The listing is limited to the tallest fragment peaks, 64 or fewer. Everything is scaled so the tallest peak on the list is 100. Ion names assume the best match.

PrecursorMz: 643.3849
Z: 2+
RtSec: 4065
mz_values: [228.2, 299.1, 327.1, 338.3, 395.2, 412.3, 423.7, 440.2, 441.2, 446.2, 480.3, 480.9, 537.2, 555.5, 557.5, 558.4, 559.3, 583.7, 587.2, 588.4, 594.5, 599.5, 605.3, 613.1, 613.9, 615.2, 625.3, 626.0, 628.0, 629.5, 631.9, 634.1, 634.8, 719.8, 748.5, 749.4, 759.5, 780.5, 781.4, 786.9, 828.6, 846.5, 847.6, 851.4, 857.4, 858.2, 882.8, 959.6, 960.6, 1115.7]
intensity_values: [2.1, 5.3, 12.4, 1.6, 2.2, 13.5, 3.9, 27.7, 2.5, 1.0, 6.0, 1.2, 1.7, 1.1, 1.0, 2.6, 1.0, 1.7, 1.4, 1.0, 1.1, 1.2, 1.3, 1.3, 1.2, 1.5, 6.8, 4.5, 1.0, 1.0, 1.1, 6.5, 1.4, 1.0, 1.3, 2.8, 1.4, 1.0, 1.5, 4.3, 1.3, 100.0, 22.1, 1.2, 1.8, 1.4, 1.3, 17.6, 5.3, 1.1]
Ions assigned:
m/z 749.4: y7
m/z 846.5: y8 +P
m/z 423.7: y8 2+
m/z 959.6: y9 +I
m/z 480.3: y9 2+
m/z 558.4: y11 2+ +GV
m/z 228.2: b3 +GLG
m/z 327.1: b4 +V
m/z 440.2: b5 +I
m/z 299.1: a4
m/z 412.3: a5
m/z 441.2: b5 M+1
m/z 847.6: y8 M+1
m/z 960.6: y9 M+1
Top candidate: GLGVIPGSGLFLR
Conf.: very high
Modified residues: none
Monoisotopic mass: 1284.7554 Da
Bond coverage: 5 of 12
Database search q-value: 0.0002
Measured neutral mass: 1284.755 Da
Order not fixed by the main ion series: G1-L2, G7-R13

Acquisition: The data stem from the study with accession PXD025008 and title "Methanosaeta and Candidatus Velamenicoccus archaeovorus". Experimental condition: run type: fraction series; organism: Methanosaeta and Candidatus Velamenicoccus archaeovorus (enrichment culture); material: cells; medium: methanogenic medium with limonene as carbon source; extract: 10 000 S pellet (10kS cells); fraction: gel slice 01. Proteolysis: trypsin. Fragmentation was carried out by CID, with LTQ Orbitrap Velos as the instrument. Fragment tolerance: 0.5 m/z.